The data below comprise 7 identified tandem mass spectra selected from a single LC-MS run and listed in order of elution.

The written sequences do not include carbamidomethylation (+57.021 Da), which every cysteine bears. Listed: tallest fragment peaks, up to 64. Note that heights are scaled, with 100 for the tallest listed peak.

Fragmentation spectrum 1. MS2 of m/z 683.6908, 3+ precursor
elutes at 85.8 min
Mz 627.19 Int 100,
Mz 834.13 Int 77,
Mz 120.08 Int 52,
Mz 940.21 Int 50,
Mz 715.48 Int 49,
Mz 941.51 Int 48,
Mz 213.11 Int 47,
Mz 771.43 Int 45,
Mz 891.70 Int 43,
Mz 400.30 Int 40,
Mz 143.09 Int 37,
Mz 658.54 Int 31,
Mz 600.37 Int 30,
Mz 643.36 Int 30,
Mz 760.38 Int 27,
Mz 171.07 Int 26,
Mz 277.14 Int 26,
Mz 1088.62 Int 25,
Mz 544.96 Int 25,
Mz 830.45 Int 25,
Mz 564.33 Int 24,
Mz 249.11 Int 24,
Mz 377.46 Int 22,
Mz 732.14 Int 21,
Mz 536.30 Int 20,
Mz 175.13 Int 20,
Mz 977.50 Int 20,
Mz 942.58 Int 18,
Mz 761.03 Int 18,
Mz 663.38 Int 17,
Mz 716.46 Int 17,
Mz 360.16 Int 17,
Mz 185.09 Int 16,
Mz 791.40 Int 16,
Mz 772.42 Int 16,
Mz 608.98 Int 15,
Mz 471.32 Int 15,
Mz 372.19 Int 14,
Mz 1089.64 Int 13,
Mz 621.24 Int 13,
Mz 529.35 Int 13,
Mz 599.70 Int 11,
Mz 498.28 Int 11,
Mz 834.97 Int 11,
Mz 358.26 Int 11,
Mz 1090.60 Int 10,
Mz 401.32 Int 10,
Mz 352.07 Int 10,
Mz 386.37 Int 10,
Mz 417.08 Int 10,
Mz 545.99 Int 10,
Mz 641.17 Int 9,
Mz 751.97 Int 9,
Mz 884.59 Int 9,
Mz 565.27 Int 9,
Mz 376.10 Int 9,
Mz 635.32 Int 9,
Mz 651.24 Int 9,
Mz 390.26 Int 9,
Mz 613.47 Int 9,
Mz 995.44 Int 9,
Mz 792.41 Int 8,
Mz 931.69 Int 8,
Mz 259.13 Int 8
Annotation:
  175.13 y1
  400.30 y3
  529.35 y4
  643.36 y5
  771.43 y6
  386.37 y6^2
  884.59 y7
  941.51 y8
  471.32 y8^2
  1088.62 y9
  544.96 y9^2
  608.98 y10^2
  658.54 y11^2
  732.14 y12^2
  760.38 y13^2
  834.13 y14^2
  891.70 y15^2
  940.21 y16^2
  627.19 y16^3
  171.07 b2
  143.09 a2
  120.08 Imm-F
  401.32 y3 M+1
  772.42 y6 M+1
  942.58 y8 M+1
  1089.64 y9 M+1
Sequence: VAPDFGFVQFGIQNEPKR, very strong, 99%
Intensity explained: 57%; Bonds covered: 15 of 17; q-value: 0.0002

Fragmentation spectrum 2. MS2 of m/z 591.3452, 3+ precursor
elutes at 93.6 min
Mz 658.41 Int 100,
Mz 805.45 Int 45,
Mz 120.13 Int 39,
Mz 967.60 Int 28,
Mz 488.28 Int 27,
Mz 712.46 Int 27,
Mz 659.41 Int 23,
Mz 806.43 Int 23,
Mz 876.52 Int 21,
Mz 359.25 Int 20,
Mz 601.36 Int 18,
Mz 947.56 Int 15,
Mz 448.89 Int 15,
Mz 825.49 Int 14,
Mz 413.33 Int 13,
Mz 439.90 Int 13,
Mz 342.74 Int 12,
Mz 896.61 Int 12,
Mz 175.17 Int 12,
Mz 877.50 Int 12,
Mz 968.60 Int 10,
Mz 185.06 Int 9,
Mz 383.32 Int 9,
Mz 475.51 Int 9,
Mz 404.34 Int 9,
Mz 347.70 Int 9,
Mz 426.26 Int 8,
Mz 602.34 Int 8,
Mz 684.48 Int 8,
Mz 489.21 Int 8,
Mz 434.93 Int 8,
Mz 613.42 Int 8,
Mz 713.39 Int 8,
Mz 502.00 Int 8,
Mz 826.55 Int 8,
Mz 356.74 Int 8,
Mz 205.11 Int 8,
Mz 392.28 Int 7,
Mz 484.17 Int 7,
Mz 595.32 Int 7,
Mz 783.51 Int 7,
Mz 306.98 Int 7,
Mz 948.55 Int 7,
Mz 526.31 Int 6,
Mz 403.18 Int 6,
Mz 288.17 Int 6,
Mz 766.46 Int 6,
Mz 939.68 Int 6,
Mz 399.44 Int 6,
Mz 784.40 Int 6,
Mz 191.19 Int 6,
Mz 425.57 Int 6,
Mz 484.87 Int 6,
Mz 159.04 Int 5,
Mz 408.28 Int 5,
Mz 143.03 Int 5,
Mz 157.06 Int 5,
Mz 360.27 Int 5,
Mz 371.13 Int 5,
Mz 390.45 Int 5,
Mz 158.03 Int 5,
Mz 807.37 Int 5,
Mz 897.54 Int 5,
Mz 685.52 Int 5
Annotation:
  175.17 y1
  288.17 y2
  359.25 y3
  488.28 y4
  601.36 y5
  658.41 y6
  805.45 y7
  876.52 y8
  947.56 y9
  526.31 b4
  613.42 b5
  712.46 b6
  356.74 b6^2
  825.49 b7
  413.33 b7^2
  896.61 b8
  448.89 b8^2
  967.60 b9
  595.32 b5-H2O
  439.90 b8-H2O^2
  475.51 b9-H2O^2
  684.48 a6
  120.13 Imm-F
  360.27 y3 M+1
  489.21 y4 M+1
  602.34 y5 M+1
  659.41 y6 M+1
  713.39 b6 M+1
  806.43 y7 M+1
  826.55 b7 M+1
  877.50 y8 M+1
  897.54 b8 M+1
  948.55 y9 M+1
  968.60 b9 M+1
Sequence: LRQQSVLAAFGIEALR, very strong, 99%
Intensity explained: 75%; Bonds covered: 12 of 15; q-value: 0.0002

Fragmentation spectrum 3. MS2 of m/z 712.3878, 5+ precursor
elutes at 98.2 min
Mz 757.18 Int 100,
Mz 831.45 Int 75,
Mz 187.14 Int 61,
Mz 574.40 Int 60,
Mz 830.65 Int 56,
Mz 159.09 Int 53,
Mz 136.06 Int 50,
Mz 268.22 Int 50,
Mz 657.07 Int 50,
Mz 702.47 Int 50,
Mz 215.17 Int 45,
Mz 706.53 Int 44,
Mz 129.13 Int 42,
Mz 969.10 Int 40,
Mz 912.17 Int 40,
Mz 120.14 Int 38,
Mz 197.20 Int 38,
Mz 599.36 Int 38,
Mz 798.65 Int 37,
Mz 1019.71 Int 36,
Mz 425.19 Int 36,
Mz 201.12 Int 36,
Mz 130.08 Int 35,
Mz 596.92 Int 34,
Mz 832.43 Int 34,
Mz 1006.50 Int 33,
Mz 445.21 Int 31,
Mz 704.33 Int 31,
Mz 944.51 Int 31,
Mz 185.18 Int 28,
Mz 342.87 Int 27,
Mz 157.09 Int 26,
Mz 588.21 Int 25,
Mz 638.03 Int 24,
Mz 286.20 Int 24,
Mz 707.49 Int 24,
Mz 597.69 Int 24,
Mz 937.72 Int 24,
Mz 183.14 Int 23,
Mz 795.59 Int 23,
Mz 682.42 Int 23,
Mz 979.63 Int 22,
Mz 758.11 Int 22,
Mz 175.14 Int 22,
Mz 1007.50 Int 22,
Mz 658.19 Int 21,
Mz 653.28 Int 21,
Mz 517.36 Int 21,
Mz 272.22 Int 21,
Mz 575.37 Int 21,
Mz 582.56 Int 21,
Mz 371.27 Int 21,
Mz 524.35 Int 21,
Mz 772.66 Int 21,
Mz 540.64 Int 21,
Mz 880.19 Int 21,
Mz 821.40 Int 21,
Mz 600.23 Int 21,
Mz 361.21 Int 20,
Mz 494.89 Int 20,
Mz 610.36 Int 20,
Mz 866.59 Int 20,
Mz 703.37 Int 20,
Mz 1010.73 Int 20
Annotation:
  425.19 y3
  524.35 y4
  599.36 y10^2
  657.07 y11^2
  706.53 y12^2
  830.65 y14^2
  912.17 y15^2
  969.10 y16^2
  1019.71 y17^2
  215.17 b2
  286.20 b3
  704.33 b14^2
  129.13 y1-H2O
  187.14 a2
  371.27 a4
  136.06 Imm-Y
Sequence: LTAIGQKPISALVDITNYM(ox)TVDLGRPLHVYDK, very strong, 99%
Intensity explained: 31%; Bonds covered: 12 of 31; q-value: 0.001; Protein match: Phenylalanine--tRNA ligase beta subunit (pheT, A0ABU5LQX9)

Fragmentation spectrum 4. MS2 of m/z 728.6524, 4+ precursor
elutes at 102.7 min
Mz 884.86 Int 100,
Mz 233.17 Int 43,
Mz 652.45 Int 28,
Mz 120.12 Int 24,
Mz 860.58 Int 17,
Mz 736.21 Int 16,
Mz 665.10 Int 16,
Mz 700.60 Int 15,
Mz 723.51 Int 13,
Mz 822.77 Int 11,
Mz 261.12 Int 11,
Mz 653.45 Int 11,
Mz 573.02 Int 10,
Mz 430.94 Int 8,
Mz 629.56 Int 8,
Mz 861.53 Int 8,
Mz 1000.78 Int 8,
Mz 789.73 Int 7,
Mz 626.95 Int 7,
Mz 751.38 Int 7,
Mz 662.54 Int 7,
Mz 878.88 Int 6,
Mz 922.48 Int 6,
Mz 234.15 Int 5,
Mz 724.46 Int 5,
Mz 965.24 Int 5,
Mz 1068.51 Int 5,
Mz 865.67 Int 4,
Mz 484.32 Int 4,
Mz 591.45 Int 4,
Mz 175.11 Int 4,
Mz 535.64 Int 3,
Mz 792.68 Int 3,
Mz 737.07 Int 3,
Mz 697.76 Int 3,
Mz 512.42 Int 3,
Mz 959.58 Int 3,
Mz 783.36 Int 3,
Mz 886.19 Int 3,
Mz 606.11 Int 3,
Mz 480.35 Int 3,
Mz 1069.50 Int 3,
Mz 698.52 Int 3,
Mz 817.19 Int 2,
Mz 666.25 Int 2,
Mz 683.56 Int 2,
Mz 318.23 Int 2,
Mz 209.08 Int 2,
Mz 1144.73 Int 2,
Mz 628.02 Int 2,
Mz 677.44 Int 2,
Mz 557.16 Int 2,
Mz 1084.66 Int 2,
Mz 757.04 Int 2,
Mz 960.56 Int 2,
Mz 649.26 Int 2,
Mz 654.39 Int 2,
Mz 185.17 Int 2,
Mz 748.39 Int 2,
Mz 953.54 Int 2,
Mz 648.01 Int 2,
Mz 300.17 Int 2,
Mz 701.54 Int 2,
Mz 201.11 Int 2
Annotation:
  175.11 y1
  484.32 y4
  652.45 y6
  723.51 y7
  860.58 y8
  959.58 y9
  1144.73 y11
  573.02 y11^2
  700.60 y14^2
  736.21 y15^2
  822.77 y24^3
  261.12 b2
  318.23 b3
  1084.66 b10
  757.04 b14^2
  233.17 a2
  665.10 b12^2 or y13^2
  884.86 b17^2 or y26^3
  120.12 Imm-F
  653.45 y6 M+1
  724.46 y7 M+1
  861.53 y8 M+1
  960.56 y9 M+1
Sequence: FIGEVDRPVAEDIAAALGQVHAPAPLVR, very strong, 99%
Intensity explained: 70%; Bonds covered: 13 of 27; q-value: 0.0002; Protein match: RNA 2',3'-cyclic phosphodiesterase (NS258_13155, A0A147J733)

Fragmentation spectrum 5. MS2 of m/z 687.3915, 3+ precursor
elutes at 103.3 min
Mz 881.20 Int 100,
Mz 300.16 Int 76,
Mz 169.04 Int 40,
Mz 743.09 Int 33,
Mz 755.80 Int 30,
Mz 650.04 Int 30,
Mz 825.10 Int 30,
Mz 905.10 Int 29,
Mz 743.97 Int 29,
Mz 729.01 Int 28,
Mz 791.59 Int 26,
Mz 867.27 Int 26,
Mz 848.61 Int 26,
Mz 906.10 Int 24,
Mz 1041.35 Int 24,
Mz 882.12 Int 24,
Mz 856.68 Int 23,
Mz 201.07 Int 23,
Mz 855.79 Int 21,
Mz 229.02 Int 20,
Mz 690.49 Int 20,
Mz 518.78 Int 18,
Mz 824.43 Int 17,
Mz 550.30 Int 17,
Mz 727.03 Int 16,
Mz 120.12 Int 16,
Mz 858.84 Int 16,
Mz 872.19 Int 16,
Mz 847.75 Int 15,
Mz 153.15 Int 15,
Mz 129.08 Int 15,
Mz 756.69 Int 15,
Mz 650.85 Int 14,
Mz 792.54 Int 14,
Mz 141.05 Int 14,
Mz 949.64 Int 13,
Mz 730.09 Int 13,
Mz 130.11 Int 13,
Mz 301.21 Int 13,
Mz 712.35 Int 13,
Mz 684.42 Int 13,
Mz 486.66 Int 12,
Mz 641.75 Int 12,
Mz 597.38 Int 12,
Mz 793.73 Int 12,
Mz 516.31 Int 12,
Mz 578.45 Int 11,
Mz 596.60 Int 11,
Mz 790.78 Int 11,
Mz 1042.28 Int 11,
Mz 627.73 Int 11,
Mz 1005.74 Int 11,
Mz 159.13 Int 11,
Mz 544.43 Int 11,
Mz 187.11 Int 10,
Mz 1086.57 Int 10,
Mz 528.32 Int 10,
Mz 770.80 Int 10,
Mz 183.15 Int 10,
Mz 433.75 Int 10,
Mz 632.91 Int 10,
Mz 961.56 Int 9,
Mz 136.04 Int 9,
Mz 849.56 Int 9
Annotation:
  300.16 y3
  550.30 y5
  516.31 b4
  712.35 b6
  1041.35 b9
  641.75 b11^2
  755.80 b13^2
  824.43 b14^2
  881.20 b15^2
  1042.28 b9 M+1
Sequence: VREMPVTLDKLLDHLPAL, strong, 90%
Intensity explained: 25%; Bonds covered: 7 of 17; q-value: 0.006

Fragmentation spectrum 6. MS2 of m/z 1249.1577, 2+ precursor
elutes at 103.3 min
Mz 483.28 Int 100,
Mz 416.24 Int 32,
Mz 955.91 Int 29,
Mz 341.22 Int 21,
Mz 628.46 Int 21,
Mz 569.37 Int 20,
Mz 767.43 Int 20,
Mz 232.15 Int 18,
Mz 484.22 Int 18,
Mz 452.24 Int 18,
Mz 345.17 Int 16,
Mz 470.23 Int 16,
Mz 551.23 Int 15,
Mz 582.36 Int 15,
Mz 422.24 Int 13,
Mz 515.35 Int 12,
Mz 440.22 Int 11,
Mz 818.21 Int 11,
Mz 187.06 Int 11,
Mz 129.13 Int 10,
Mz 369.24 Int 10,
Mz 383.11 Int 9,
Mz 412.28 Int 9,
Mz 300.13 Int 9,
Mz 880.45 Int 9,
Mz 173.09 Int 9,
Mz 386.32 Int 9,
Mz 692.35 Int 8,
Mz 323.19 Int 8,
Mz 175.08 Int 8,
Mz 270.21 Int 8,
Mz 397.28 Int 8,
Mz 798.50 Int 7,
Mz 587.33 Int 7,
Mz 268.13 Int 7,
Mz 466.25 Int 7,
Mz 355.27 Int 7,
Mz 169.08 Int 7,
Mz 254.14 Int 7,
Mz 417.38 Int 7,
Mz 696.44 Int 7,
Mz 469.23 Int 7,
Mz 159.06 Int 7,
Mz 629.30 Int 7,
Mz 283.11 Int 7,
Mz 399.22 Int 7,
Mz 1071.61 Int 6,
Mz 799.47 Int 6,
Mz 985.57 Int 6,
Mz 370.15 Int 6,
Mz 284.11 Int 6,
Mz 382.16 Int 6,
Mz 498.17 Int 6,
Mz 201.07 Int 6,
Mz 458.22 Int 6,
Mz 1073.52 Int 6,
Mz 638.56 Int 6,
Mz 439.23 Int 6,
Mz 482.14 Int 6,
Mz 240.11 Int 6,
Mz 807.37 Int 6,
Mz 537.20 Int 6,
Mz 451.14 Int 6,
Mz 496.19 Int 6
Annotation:
  175.08 y1
  232.15 y2
  386.32 y4
  483.28 y5
  582.36 y6
  696.44 y7
  767.43 y8
  880.45 y9
  399.22 b4
  369.24 y4-NH3
  466.25 y5-NH3
  254.14 b3-NH3
  382.16 b4-NH3
  469.23 b5-NH3
  458.22 a5
  484.22 y5 M+1
Sequence: VNGQSVTPEQTLSYLIANVPPGGR, strong, 90%
Intensity explained: 34%; Bonds covered: 9 of 23; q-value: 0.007; Protein match: Do family serine endopeptidase (N4G62_08630, A0ABU5LQ70)

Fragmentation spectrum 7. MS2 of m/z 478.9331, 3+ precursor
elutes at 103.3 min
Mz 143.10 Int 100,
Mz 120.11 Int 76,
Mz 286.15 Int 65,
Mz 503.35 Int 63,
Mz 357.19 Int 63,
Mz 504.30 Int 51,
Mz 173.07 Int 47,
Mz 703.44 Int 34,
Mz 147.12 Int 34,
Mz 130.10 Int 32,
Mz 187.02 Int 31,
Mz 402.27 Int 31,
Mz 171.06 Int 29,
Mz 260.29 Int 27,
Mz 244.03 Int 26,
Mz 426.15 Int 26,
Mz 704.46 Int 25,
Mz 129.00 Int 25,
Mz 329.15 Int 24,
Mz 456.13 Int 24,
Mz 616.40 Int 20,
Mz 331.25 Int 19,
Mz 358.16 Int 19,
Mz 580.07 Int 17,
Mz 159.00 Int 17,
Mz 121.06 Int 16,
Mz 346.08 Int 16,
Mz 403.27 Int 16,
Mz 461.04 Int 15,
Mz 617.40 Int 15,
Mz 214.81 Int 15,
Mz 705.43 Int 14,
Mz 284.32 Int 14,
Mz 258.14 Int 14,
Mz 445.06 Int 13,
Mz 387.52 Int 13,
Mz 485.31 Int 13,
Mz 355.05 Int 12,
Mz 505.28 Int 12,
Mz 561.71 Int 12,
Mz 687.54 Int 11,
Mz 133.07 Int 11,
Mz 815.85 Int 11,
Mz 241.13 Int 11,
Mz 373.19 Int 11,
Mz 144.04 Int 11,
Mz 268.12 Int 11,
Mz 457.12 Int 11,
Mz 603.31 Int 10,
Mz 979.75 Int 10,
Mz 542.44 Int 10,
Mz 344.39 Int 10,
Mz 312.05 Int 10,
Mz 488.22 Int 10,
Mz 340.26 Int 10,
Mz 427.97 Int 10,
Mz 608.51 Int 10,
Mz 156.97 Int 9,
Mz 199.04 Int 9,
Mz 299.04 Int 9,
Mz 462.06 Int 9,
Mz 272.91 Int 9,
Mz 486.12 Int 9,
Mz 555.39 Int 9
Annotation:
  147.12 y1
  260.29 y2
  331.25 y3
  402.27 y4
  503.35 y5
  616.40 y6
  703.44 y7
  171.06 b2
  286.15 b3
  357.19 b4
  603.31 b6
  130.10 y1-NH3
  485.31 y5-H2O
  268.12 b3-H2O
  143.10 a2
  258.14 a3
  329.15 a4
  120.11 Imm-F
  358.16 b4 M+1
Sequence: AVDAVFESITAALK, very strong, 99%
Intensity explained: 50%; Bonds covered: 11 of 13; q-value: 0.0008

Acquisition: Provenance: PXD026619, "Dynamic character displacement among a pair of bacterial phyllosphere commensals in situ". Organisms in this study: Rhizobium sp. Leaf68 and Sphingomonas sp. Leaf257. The digest was prepared with trypsin. Instrument: Orbitrap Fusion, HCD. Expect fragment mass errors of up to 0.5 m/z.